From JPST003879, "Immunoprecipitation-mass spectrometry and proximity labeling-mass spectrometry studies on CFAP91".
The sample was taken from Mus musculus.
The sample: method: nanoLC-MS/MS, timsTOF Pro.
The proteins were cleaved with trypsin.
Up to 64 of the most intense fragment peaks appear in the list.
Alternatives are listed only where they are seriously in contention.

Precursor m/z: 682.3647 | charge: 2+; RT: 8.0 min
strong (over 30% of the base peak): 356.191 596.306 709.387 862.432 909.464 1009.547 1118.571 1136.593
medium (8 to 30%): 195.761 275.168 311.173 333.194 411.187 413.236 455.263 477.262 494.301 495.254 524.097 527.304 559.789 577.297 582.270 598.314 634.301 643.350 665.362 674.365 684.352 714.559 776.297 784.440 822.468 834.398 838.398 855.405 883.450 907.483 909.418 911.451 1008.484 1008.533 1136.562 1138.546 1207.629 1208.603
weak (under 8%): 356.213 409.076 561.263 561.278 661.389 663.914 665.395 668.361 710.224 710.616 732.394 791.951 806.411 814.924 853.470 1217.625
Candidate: (+57.02)-VAQVAEITYGQK
Confidence: 0.85
Lower-ranked matches: anything else (0.15)
Modified residues: carbamidomethylation on the N-terminus | Theoretical neutral mass: 1362.7143 Da | Precursor mass error: +0.4 ppm | Intensity explained: 45% | Source protein: Erlin-2 (Erlin2, Q8BFZ9) | Observed mass: 1362.715 Da | Order not fixed by the main ion series: A5-E6, Y9-G10
Peak labels: y2+ = 275.168, b3+ = 356.191, int VAEI = 413.236, b4+ = 455.263, y4+ = 495.254, y10-H2O++ = 559.789, y5+ = 596.306, y6+ = 709.387, y8+ = 909.464, y9+ = 1008.533, y10-H2O+ = 1118.571, y10+ = 1136.593, y11+ = 1207.629, b11+ = 1217.625